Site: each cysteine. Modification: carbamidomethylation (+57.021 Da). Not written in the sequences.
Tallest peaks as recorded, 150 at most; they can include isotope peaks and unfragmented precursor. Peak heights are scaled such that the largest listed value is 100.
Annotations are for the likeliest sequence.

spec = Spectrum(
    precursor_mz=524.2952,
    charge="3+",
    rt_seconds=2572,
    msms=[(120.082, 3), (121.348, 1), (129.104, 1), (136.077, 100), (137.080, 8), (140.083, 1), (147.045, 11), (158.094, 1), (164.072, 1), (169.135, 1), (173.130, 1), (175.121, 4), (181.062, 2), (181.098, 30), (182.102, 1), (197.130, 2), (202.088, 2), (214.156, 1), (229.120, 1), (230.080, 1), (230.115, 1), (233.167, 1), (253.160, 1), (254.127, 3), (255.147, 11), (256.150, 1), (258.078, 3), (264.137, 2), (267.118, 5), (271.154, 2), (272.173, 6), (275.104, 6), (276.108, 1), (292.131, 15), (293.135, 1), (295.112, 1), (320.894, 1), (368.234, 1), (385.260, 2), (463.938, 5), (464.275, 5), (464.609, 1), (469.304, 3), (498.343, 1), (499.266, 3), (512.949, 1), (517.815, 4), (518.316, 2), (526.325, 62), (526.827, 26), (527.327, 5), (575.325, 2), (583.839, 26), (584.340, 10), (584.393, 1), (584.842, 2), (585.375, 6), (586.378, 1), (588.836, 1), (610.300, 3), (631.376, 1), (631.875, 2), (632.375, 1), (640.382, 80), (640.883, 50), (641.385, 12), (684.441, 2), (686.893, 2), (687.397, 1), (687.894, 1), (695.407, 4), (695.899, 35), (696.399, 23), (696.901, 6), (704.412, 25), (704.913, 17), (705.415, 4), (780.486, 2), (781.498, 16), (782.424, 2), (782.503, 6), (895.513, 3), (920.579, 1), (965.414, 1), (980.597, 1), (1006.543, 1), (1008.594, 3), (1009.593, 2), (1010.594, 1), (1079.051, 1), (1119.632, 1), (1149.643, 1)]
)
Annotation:
* 175.121 = y1 +R
* 272.173 = y2 +P
* 385.260 = y3 +L
* 498.343 = y4 +L
* 585.375 = y5 +S
* 684.441 = y6 +V
* 781.498 = y7 +P
* 469.304 = y8 2+ +R
* 526.325 = y9 2+ +N
* 583.839 = y10 2+ +D
* 640.382 = y11 2+ +L
* 704.412 = y12 2+ +Q
* 292.131 = b2 +YQ
* 158.094 = y1-NH3
* 255.147 = y2-NH3
* 368.234 = y3-NH3
* 920.579 = y8-NH3
* 517.815 = y9-NH3 2+
* 1149.643 = y10-NH3
* 575.325 = y10-NH3 2+
* 631.376 = y11-H2O 2+
* 695.407 = y12-H2O 2+
* 695.899 = y12-NH3 2+
* 275.104 = b2-NH3
* 264.137 = a2
* 169.135 = internal PV-CO
* 197.130 = internal PV
* 229.120 = internal LD
* 230.080 = internal DN
* 271.154 = internal NR
* 499.266 = internal LDNR
* 136.077 = Y immonium
* 137.080 = Y immonium isotope
* 256.150 = y2-NH3 isotope
* 276.108 = b2-NH3 isotope
* 293.135 = b2 isotope
* 518.316 = y9-NH3 2+ isotope
* 526.827 = y9 2+ isotope
* 527.327 = y9 2+ 2nd isotope
* 584.340 = y10 2+ isotope
* 584.842 = y10 2+ 2nd isotope
* 586.378 = y5 isotope
* 631.875 = y11-H2O 2+ isotope
* 632.375 = y11-H2O 2+ 2nd isotope
* 640.883 = y11 2+ isotope
* 641.385 = y11 2+ 2nd isotope
* 696.399 = y12-NH3 2+ isotope
* 696.901 = y12-NH3 2+ 2nd isotope
* 704.913 = y12 2+ isotope
* 705.415 = y12 2+ 2nd isotope
* 782.503 = y7 isotope
Proposed sequence: YQLDNRPVSLLPR
Conf.: 99%
PTMs: none
Cleavages seen: 12 of 12
Source protein: ubiquitinyl hydrolase 1 (LOC113501340, A0A7E5WC24)
Precursor neutral mass: 1569.864 Da

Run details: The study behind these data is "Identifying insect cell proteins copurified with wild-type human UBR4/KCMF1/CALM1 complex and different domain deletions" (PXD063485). The sample was obtained from Trichoplusia ni. Proteins were proteolysed with trypsin. MS2 spectra: HCD, acquired on Orbitrap Exploris 480.